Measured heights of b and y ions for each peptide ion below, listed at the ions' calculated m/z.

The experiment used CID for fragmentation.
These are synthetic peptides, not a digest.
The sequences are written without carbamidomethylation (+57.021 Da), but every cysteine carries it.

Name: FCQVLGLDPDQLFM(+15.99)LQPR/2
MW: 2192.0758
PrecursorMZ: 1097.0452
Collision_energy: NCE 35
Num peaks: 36
308.106 1 b(2)
400.230 8 y(3)
436.165 6 b(3)
513.314 5 y(4)
535.233 10 b(4)
582.298 1 y(9)++
630.824 1 y(10)++
648.317 17 b(5)
660.350 12 y(5)
688.337 4 y(11)++
705.339 8 b(6)
773.390 4 y(13)++
807.418 16 y(6)
818.423 34 b(7)
879.466 1 y(15)++
920.502 8 y(7)
933.450 34 b(8)
943.496 5 y(16)++
1023.511 1 y(17)++
1030.503 1 b(9)
1048.561 9 y(8)
1145.530 2 b(10)
1163.588 2 y(9)
1260.641 100 y(10)
1273.588 4 b(11)
1375.667 74 y(11)
1386.672 8 b(12)
1488.752 11 y(12)
1533.741 7 b(13)
1545.773 53 y(13)
1658.857 16 y(14)
1680.776 3 b(14)
1757.925 3 y(15)
1793.860 8 b(15)
1885.984 1 y(16)
1921.919 17 b(16)

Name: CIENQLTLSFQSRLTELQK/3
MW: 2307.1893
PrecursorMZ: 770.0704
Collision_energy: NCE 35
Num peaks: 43
259.153 1 y(4)++
274.122 5 b(2)
275.171 1 y(2)
366.219 1 y(6)++
388.255 2 y(3)
403.165 3 b(3)
444.269 1 y(7)++
487.785 1 y(8)++
517.208 2 b(4)
517.298 2 y(4)
551.814 2 y(9)++
618.346 1 y(5)
625.349 4 y(10)++
645.266 3 b(5)
668.865 12 y(11)++
725.407 7 y(12)++
731.430 2 y(6)
758.350 12 b(6)
775.930 3 y(13)++
789.391 1 b(13)++
832.473 27 y(14)++
845.933 1 b(14)++
859.398 1 b(7)
887.531 1 y(7)
896.457 11 b(15)++
896.502 11 y(15)++
953.523 33 y(16)++
960.978 1 b(16)++
972.482 1 b(8)
974.563 1 y(8)
1018.045 100 y(17)++
1059.514 1 b(9)
1074.587 3 y(18)++
1081.549 2 b(18)++
1102.621 1 y(9)
1206.582 1 b(10)
1249.690 1 y(10)
1334.641 1 b(11)
1336.722 1 y(11)
1421.673 1 b(12)
1449.806 1 y(12)
1577.774 1 b(13)
1690.858 1 b(14)

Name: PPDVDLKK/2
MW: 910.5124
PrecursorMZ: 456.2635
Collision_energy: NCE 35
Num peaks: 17
147.113 13 y(1)
195.113 2 b(2)
252.163 1 y(4)++
275.208 2 y(2)
310.140 4 b(3)
359.211 2 y(6)++
383.211 2 b(7)++
388.292 55 y(3)
407.737 46 y(7)++
409.208 4 b(4)
503.319 1 y(4)
524.235 90 b(5)
602.387 5 y(5)
637.319 19 b(6)
717.414 8 y(6)
765.414 100 b(7)
814.467 37 y(7)

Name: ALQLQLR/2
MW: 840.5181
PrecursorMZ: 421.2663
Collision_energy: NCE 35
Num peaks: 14
175.119 11 y(1)
185.128 34 b(2)
265.176 1 y(4)++
288.203 22 y(2)
313.187 45 b(3)
329.206 100 y(5)++
385.748 8 y(6)++
416.262 26 y(3)
426.271 5 b(4)
529.346 82 y(4)
554.330 12 b(5)
657.404 86 y(5)
667.414 13 b(6)
770.488 1 y(6)

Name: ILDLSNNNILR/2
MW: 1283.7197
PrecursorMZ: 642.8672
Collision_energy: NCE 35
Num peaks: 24
227.175 16 b(2)
288.203 25 y(2)
315.190 1 y(5)++
342.202 49 b(3)
372.212 1 y(6)++
401.287 10 y(3)
415.728 4 y(7)++
455.286 15 b(4)
472.270 3 y(8)++
515.330 16 y(4)
529.783 16 y(9)++
542.318 11 b(5)
586.325 12 y(10)++
629.373 18 y(5)
656.361 3 b(6)
743.416 40 y(6)
770.404 5 b(7)
830.448 100 y(7)
884.447 4 b(8)
943.532 28 y(8)
997.531 14 b(9)
1058.559 79 y(9)
1110.615 11 b(10)
1171.643 2 y(10)

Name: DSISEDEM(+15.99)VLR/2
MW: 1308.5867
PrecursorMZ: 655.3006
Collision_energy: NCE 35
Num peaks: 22
203.066 1 b(2)
288.203 41 y(2)
316.150 10 b(3)
332.178 2 y(5)++
387.271 14 y(3)
403.182 22 b(4)
454.213 7 y(7)++
497.729 9 y(8)++
532.225 15 b(5)
534.307 11 y(4)
554.271 100 y(9)++
597.787 12 y(10)++
663.349 12 y(5)
776.294 3 b(7)
778.376 70 y(6)
907.419 60 y(7)
923.330 5 b(8)
994.451 81 y(8)
1022.398 7 b(9)
1107.535 4 y(9)
1135.482 18 b(10)
1194.567 1 y(10)

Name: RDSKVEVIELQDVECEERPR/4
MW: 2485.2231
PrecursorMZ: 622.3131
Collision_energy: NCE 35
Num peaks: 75
175.119 1 y(1)
180.087 1 b(3)++
186.443 1 y(4)+++
196.115 1 b(5)+++
214.640 3 y(3)++
229.458 3 y(5)+++
239.129 1 b(6)+++
244.135 1 b(4)++
272.135 6 b(2)
272.152 6 b(7)+++
272.172 6 y(2)
279.161 2 y(4)++
282.801 1 y(6)+++
293.669 4 b(5)++
343.683 2 y(5)++
352.861 1 b(9)+++
358.190 8 b(6)++
358.838 4 y(8)+++
359.167 4 b(3)
397.180 1 y(9)+++
407.725 9 b(7)++
423.698 5 y(6)++
428.273 4 y(3)
464.267 12 b(8)++
471.584 3 b(12)+++
477.561 2 y(11)+++
487.262 13 b(4)
488.219 9 y(7)++
504.607 2 b(13)+++
520.575 4 y(12)+++
528.788 9 b(9)++
537.753 38 y(8)++
557.315 4 y(4)
558.270 5 y(13)+++
585.330 8 b(10)++
586.331 14 b(5)
591.293 4 y(14)+++
595.267 25 y(9)++
634.307 1 y(15)+++
643.979 1 b(16)+++
649.359 2 b(11)++
659.296 34 y(10)++
667.330 2 y(16)+++
686.358 1 y(5)
706.873 15 b(12)++
710.028 1 y(17)+++
715.838 71 y(11)++
739.027 11 b(18)+++
739.039 11 y(18)+++
756.407 2 b(13)++
771.378 18 b(19)+++
777.381 1 y(19)+++
780.360 100 y(12)++
814.442 6 b(7)
820.928 4 b(14)++
836.902 79 y(13)++
846.389 3 y(6)
886.436 32 y(14)++
927.526 3 b(8)
950.957 14 y(15)++
965.465 1 b(16)++
975.431 1 y(7)
1000.491 3 y(16)++
1029.986 2 b(17)++
1056.568 2 b(9)
1064.539 1 y(17)++
1074.500 1 y(8)
1108.037 1 b(18)++
1108.055 1 y(18)++
1156.563 1 b(19)++
1165.568 1 y(19)++
1169.652 1 b(10)
1189.527 1 y(9)
1297.711 1 b(11)
1412.738 1 b(12)